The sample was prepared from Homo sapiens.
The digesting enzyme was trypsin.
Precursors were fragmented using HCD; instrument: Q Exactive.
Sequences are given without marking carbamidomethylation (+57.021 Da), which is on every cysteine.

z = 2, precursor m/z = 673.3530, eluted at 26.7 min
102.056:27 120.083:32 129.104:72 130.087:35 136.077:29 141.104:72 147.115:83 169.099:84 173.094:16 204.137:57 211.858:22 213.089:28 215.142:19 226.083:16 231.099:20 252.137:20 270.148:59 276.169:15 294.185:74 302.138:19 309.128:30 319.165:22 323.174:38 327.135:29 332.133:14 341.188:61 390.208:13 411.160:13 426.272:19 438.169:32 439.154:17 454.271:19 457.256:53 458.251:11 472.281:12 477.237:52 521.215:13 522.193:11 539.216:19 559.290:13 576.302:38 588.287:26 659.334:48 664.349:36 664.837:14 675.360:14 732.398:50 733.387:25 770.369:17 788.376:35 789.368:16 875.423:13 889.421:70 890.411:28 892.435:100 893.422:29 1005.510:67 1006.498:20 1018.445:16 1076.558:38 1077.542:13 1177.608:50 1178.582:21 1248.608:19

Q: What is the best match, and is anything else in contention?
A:
  PATALCGVVSADGK 0.99

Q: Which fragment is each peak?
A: y9 = 892.435 | b2 = 169.099 | y1 = 147.115 | a2 = 141.104 | y1-H2O = 129.104 | y10 = 1005.510 | b4 = 341.188 | b3 = 270.148 | y2 = 204.137 | y5 = 477.237 | y12 = 1177.608 | y8 = 732.398 | b4-H2O = 323.174 | y11 = 1076.558 | y6 = 576.302 | p-H2O^2 = 664.349 | y1-NH3 = 130.087 | y3 = 319.165 | b3-H2O = 252.137 | y3-NH3 = 302.138 | b5 = 454.271 | internal AT = 173.094 | p-NH3^2 = 664.837 | y6-NH3 = 559.290 | y4 = 390.208

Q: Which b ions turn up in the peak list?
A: b2, b3, b4 and b5.